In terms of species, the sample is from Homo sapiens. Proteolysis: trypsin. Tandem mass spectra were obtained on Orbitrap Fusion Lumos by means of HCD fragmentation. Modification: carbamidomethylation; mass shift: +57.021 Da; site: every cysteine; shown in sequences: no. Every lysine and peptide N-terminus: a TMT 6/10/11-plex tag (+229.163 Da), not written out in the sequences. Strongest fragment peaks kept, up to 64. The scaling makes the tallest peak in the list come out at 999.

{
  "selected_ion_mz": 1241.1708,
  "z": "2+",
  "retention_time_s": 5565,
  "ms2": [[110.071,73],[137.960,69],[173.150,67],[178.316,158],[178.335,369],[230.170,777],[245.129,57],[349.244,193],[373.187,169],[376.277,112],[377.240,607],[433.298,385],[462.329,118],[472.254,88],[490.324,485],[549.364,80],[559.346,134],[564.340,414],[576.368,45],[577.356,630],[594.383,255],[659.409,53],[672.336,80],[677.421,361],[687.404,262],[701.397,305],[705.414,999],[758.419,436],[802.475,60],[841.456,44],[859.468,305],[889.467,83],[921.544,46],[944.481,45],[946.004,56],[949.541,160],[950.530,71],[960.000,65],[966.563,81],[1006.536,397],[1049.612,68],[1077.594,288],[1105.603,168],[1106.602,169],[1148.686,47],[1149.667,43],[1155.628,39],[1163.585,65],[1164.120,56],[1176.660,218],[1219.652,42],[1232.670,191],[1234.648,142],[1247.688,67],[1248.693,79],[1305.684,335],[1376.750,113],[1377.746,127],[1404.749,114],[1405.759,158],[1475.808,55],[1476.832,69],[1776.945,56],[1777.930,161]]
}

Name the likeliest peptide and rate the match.
1. FLSQPFQVAEVFTGHMGK, probability 0.99

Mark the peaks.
[(705.414, "b4"), (230.170, "tag ion"), (577.356, "b3"), (377.240, "b1"), (490.324, "b2"), (758.419, "y5"), (564.340, "y3"), (1006.536, "y7"), (433.298, "y2"), (677.421, "a4"), (1305.684, "y10"), (701.397, "y4"), (859.468, "y6"), (1077.594, "b7"), (687.404, "b4-H2O"), (1176.660, "b8"), (349.244, "a1"), (1232.670, "parent-NH3++"), (373.187, "QPF internal"), (1106.602, "y8 isotope"), (1105.603, "y8"), (949.541, "b6"), (1405.759, "y11 isotope"), (1234.648, "y9"), (559.346, "b3-H2O"), (1377.746, "b10 isotope"), (462.329, "a2"), (1404.749, "y11"), (1376.750, "b10"), (376.277, "y1"), (472.254, "PFQV internal"), (549.364, "a3"), (672.336, "PFQVAE internal"), (110.071, "imm H"), (802.475, "b5"), (245.129, "PF internal"), (1776.945, "y14"), (1475.808, "b11"), (921.544, "a6"), (944.481, "y15-NH3++"), (841.456, "y6-H2O")]

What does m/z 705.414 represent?
m/z 705.414: b4, the first 4 residues (FLSQ), charge 1+.